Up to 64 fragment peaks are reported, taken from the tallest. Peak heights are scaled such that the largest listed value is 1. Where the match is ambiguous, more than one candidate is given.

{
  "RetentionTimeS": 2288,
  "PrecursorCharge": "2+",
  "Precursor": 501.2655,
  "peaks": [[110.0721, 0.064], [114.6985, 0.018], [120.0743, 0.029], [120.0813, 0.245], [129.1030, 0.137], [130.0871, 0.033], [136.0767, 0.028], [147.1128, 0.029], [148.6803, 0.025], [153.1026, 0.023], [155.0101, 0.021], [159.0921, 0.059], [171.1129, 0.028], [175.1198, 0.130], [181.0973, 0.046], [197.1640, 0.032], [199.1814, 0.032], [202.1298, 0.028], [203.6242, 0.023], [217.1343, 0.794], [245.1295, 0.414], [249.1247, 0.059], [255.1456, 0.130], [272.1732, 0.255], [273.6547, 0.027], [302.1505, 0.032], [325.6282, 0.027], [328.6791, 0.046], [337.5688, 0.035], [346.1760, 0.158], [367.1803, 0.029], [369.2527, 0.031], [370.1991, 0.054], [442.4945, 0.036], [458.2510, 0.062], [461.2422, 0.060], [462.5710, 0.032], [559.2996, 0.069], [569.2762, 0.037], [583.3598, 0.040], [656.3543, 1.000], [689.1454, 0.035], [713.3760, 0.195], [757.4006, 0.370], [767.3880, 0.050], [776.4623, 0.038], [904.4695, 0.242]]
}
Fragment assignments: 656.35 -> y5 | 217.13 -> a2 | 245.13 -> b2 | 757.40 -> y6 | 272.17 -> y2 | 120.08 -> imm F | 904.47 -> y7 | 346.18 -> b3 | 175.12 -> y1 | 255.15 -> y2-17 | 559.30 -> y4 | 458.25 -> y3 | 159.09 -> imm W | 249.12 -> internal FT | 370.20 -> y6-18^2 | 328.68 -> y5^2
Call: PFTPTWPR
Conf.: secure
Mods: none
Calculated monoisotopic mass: 1000.5131 Da
Error: +3.4 ppm
Share of listed intensity explained: 76%

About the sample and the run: The sample comes from Homo sapiens. Precursors were fragmented using HCD.